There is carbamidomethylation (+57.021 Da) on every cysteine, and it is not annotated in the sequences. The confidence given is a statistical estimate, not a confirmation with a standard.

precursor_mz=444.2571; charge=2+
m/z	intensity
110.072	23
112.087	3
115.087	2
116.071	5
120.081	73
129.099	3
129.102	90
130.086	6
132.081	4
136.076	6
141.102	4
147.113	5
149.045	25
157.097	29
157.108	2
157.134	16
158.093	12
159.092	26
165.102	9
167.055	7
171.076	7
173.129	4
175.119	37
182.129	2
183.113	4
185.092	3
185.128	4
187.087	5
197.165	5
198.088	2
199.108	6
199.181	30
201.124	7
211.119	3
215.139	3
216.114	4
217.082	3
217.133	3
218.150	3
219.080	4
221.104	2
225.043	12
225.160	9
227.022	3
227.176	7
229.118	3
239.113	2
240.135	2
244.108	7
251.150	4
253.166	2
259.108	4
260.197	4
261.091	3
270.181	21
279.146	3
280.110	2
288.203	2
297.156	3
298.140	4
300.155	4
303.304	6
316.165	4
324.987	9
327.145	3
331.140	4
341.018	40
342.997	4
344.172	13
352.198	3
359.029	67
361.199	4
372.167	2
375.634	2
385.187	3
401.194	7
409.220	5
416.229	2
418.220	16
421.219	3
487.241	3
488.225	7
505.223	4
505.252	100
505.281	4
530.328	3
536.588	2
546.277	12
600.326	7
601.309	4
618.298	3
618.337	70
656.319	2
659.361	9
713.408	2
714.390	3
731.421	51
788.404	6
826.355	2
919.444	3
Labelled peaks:
175.12	y1 +R
361.20	y2 +W
418.22	y3 +G
505.25	y4 +S
618.34	y5 +L
731.42	y6 +L
157.10	b2 +GV
270.18	b3 +L
157.11	y1-18
158.09	y1-17
344.17	y2-17
401.19	y3-17
487.24	y4-18
488.23	y4-17
600.33	y5-18
601.31	y5-17
714.39	y6-17
129.10	a2
173.13	int LS-28
183.11	int LS-18
199.18	int LL-28
201.12	int LS
216.11	int GW-28
227.18	int LL
244.11	int GW
331.14	int SGW
112.09	imm R-17
159.09	imm W
Best hit: GVLLSGWR
Posterior probability: 0.90
Mods: none
Monoisotopic mass: 886.5025 Da
Mass error: -3.2 ppm
Intensity explained: 53%
Cleavages seen: 6 of 7
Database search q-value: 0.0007
Source protein: Mucin-2 (Muc5b, E9Q5I3)
Position in protein: 681-688
Organism: Mus musculus
Observed mass: 886.500 Da
Residues the ladder does not order: G1-V2
Probable second peptide in the scan: LALDMEIHAYR, charge 3, m/z 444.57; its peaks: b2 185.13, y3 409.22, y4 546.28, y5 659.36, y6 788.40, y7 919.44

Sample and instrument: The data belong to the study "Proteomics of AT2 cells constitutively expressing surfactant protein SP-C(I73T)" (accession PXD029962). The analysed material came from Mus musculus. Sample details: strain: C57BL/6J; material: isolated lung alveolar type 2 cells; genotype: wild type (WT/CreERT). Proteolysis was carried out with trypsin. For these measurements the instrument was Q Exactive HF and fragmentation was done by HCD.